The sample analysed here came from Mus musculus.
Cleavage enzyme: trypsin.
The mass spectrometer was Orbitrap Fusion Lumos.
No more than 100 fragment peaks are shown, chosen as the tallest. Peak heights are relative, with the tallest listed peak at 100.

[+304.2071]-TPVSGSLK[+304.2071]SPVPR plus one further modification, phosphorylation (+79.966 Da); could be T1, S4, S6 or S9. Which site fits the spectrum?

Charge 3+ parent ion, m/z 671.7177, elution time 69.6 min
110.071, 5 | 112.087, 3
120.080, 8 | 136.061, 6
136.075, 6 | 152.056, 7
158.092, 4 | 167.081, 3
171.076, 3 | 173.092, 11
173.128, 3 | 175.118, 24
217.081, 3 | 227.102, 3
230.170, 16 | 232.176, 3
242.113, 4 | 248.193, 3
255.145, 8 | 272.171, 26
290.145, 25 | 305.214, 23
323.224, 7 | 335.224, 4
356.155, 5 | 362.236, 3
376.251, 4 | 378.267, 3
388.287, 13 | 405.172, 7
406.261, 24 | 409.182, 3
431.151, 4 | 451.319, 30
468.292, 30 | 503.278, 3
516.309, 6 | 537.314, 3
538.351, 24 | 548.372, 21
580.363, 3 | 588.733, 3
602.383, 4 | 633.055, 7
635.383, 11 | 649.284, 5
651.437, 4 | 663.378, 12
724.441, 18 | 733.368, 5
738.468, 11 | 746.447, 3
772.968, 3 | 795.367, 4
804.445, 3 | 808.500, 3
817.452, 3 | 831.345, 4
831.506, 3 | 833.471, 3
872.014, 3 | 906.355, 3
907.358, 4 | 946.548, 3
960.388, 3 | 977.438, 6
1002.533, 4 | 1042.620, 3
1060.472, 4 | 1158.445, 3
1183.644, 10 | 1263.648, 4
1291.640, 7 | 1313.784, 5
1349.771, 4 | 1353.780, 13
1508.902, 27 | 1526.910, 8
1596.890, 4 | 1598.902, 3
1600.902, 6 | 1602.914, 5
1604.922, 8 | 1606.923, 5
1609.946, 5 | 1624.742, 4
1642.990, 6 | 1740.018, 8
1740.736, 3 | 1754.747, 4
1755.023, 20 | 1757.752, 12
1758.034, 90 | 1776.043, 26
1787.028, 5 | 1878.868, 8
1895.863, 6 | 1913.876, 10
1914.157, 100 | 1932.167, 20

Checked against b(6) at 833.471 and b(7) at 946.548: S9 fits, no fit for S6. The assignment to S9 agrees with b(6) at 833.471 and b(7) at 946.548, while the assignment to S4 does not. The signal assigned to b(1) at 406.261, b(3) at 602.383 and y(12) 2+ at 804.445 is compatible with S9 and not with T1. S9 carries the modification: [+304.2071]-TPVSGSLK[+304.2071]S[+79.9663]PVPR.

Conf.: firm
Annotated peaks: 468.292 (y(4)) | 272.171 (y(2)) | 175.118 (y(1)) | 406.261 (b(1)) | 305.214 (cleaved tag) | 724.441 (b(9)-H3PO4 2+) | 255.145 (y(2)-NH3) | 1313.784 (y(10)-H3PO4) | 602.383 (b(3)) | 158.092 (y(1)-NH3) | 378.267 (a(1)) | 772.968 (b(10)-H3PO4 2+) | 537.314 (y(5)-H3PO4) | 804.445 (y(12) 2+) | 833.471 (b(6)) | 946.548 (b(7)) | 112.087 (immonium R-NH3)